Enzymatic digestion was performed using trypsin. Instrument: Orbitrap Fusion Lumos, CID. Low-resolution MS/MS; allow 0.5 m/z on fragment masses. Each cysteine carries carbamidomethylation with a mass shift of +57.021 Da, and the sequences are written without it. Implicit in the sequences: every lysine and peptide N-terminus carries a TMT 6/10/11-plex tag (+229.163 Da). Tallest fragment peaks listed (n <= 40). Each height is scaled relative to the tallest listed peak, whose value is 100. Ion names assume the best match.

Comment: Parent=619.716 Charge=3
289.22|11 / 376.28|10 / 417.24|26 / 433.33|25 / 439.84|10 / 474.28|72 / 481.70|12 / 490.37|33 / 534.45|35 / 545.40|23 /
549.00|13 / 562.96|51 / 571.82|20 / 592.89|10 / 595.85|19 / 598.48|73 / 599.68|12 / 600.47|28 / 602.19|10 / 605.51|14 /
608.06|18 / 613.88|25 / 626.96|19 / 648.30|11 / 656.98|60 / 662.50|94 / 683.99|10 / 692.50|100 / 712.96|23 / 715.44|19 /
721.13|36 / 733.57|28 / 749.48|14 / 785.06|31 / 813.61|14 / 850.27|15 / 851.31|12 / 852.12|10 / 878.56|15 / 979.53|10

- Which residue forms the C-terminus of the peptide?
  That is lysine (K).

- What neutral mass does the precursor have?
  With 1.00728 as the proton mass, (m/z − 1.00728) × 3 = 1856.126 Da.

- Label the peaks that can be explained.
  376.28 = y1 +K, 433.33 = y2 +G, 534.45 = y3 +T, 605.51 = y4 +A, 662.50 = y5 +G, 733.57 = y6 +A, 562.96 = b8^2, 598.48 = b9^2 +A, 626.96 = b10^2 +G, 712.96 = b12^2 +AT, 715.44 = y6-H2O, 692.50 = b4-NH3, 613.88 = parent-H2O^3

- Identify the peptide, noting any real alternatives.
  RLPILSSQAGATGK
Certainty: 99%

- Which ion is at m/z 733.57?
  Identity of m/z 733.57: y6 - the last 6 residues (AGATGK), charge 1+.

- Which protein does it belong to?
  Calcineurin-binding protein cabin-1 (CABIN1, Q9Y6J0), residues 1411 to 1424.